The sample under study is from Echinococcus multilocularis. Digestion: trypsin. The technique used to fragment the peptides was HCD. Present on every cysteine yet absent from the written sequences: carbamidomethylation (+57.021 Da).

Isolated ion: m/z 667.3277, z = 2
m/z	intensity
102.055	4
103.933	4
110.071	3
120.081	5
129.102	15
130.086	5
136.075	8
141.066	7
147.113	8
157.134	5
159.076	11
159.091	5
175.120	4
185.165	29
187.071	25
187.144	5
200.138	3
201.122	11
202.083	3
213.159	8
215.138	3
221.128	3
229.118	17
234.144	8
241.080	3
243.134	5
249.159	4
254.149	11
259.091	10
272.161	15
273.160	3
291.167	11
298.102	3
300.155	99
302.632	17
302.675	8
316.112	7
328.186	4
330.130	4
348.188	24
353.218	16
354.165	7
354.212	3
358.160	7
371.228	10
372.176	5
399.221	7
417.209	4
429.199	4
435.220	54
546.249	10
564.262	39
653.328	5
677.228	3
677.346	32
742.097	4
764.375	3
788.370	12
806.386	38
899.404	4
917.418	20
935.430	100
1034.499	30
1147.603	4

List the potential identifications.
{"ADLVEEIESGGSK": 0.99}

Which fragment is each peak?
935.430: y9 | 300.155: b3 | 435.220: y5 | 564.262: y6 | 806.386: y8 | 677.346: y7 | 1034.499: y10 | 185.165: LV-28 internal | 187.071: b2 | 348.188: y4 | 917.418: y9-18 | 229.118: DL internal | 272.161: a3 | 129.102: y1-18 | 788.370: y8-18 | 291.167: y3 | 201.122: DL-28 internal | 159.076: a2 | 371.228: a4 | 259.091: EE internal | 546.249: y6-18 | 147.113: y1 | 213.159: LV internal | 234.144: y2 | 354.165: EEI-18 internal | 358.160: VEE internal | 399.221: b4 | 372.176: EEI internal | 243.134: EI internal | 130.086: y1-17 | 102.055: imm. E | 328.186: DLV internal | 417.209: y5-18 | 215.138: EI-28 internal | 202.083: SGG internal | 241.080: EE-18 internal

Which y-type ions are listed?
y1, y2, y3, y4, y5, y6, y7, y8, y9 and y10.

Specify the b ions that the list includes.
b2, b3 and b4.